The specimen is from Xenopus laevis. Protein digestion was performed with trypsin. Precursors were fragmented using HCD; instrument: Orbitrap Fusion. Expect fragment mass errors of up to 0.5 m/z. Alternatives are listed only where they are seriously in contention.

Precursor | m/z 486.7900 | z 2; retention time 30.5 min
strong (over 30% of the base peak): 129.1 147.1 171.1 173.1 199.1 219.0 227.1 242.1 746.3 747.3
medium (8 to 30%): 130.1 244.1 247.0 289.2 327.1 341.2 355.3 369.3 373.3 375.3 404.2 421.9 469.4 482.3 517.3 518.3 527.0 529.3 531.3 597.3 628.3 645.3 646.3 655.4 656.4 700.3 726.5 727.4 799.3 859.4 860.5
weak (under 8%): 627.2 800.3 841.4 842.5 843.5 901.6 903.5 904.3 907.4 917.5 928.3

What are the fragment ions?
[(129.1, "y1-H2O"), (147.1, "y1"), (199.1, "a2"), (227.1, "b2"), (289.2, "y3"), (404.2, "y4"), (517.3, "y5"), (627.2, "y6-H2O"), (628.3, "y6-NH3"), (645.3, "y6"), (646.3, "y6 isotope"), (746.3, "y7"), (747.3, "y7 isotope"), (841.4, "y8-H2O"), (859.4, "y8")]

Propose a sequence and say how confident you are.
* LLTQLDAAK	very high

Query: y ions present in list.
y1, y3, y4, y5, y6, y7 and y8.

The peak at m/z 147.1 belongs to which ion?
The peak at m/z 147.1 comes from y1, that is, the last residue (K), charge 1+.